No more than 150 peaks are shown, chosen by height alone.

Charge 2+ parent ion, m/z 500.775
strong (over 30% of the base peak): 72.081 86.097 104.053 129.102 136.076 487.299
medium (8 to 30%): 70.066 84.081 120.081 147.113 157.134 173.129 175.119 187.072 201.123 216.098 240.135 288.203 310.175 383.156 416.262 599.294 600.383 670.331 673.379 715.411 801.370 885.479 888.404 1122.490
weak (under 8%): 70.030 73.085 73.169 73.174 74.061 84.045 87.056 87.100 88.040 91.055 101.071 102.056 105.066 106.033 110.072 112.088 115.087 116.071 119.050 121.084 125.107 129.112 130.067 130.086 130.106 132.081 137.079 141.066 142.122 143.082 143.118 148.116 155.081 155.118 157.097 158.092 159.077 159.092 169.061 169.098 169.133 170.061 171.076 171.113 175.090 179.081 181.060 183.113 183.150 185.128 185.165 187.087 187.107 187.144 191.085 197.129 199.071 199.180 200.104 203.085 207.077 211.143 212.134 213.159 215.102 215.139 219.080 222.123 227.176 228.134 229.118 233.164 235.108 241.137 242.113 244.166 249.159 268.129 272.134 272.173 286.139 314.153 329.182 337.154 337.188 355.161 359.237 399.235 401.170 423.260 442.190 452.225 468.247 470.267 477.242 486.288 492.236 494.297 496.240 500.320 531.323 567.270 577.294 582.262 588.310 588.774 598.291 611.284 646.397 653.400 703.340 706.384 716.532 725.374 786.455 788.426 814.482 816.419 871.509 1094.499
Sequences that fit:
1. EGVDLAQLR - 99%
Modified residues: none | Elemental formula: C42H73N13O15 | Theoretical neutral mass: 999.5349 Da | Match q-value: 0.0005 | Taxon: Nematostella vectensis | Measured neutral mass: 999.535 Da
Peaks accounted for:
86.097 L/I immonium
72.081 V immonium
487.299 y4
715.411 y6
383.156 b4-18
175.119 y1
288.203 y2
600.383 y5
416.262 y3
187.072 b2
268.129 b3-18
84.045 E-18 immonium
169.061 b2-18
102.056 a1
87.100 L/I immonium iso1
496.240 b5-18
101.071 Q immonium
470.267 y4-17
399.235 y3-17
286.139 b3
158.092 y1-17
159.077 a2
129.112 R immonium
73.085 V immonium iso1
88.040 D immonium
814.482 y7
112.088 R-17 immonium
401.170 b4

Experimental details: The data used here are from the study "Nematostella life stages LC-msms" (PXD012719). The analysed material came from Nematostella vectensis. Enzymatic digestion was performed using trypsin. MS instrument: Q Exactive. Fragment peaks have been charge-reduced to 1+ wherever their charge could be determined.